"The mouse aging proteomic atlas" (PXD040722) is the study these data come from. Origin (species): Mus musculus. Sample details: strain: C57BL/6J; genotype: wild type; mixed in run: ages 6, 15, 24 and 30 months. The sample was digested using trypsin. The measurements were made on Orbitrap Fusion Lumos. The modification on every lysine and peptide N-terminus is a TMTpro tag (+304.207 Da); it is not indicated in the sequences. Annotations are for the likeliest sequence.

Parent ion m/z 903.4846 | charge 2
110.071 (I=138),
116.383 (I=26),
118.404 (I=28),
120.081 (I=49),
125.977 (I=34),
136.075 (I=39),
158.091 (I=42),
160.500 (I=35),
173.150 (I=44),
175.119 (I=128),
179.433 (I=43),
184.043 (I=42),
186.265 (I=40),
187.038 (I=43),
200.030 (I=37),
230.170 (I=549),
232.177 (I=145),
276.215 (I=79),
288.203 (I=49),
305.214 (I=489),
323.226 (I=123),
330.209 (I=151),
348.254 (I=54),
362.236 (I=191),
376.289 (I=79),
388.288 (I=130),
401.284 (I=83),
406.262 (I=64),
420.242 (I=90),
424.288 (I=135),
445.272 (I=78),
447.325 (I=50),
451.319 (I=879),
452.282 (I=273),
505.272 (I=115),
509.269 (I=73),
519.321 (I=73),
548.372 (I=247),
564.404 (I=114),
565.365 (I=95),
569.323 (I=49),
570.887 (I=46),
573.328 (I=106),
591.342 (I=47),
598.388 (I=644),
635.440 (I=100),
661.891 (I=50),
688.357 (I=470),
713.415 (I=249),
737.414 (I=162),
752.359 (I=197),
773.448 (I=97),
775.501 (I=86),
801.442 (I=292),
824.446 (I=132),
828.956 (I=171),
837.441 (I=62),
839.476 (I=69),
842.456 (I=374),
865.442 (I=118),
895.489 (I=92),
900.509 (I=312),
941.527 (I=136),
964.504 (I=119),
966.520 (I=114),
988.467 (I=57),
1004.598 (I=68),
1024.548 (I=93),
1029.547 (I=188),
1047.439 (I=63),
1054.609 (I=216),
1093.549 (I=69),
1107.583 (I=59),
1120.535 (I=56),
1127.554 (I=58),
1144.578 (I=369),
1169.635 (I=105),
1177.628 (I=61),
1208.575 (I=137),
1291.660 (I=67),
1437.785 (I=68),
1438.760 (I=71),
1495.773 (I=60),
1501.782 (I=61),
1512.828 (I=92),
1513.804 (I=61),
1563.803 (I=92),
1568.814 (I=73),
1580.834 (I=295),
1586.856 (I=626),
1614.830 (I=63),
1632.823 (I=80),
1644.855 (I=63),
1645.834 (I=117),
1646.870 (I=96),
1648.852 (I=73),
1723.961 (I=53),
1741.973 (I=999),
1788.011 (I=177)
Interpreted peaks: 451.319 y1 +K, 598.388 y2 +F, 713.415 y3 +D, 842.456 y4 +E, 941.527 y5 +V, 1054.609 y6 +L, 1169.635 y7 +D, 362.236 b1 +G, 509.269 b2 +M[Oxidation], 752.359 b4 +QD, 865.442 b5 +L, 964.504 b6 +V, 1093.549 b7 +E, 1208.575 b8 +D, 824.446 y4-H2O, 445.272 b2-CH4SO, 573.328 b3-CH4SO, 688.357 b4-CH4SO, 801.442 b5-CH4SO, 900.509 b6-CH4SO, 1029.547 b7-CH4SO, 1144.578 b8-CH4SO, 837.441 a5, 120.081 immonium F, 305.214 tag ion
Assignment: GM[Oxidation]QDLVEDFK - 0.99
Modified residues: oxidation on M2 | Explained intensity: 42% | From protein: Keratin, type II cytoskeletal 6A (KRT6A, P02538) | Residues: 241-250 | Stretches of unproven order: none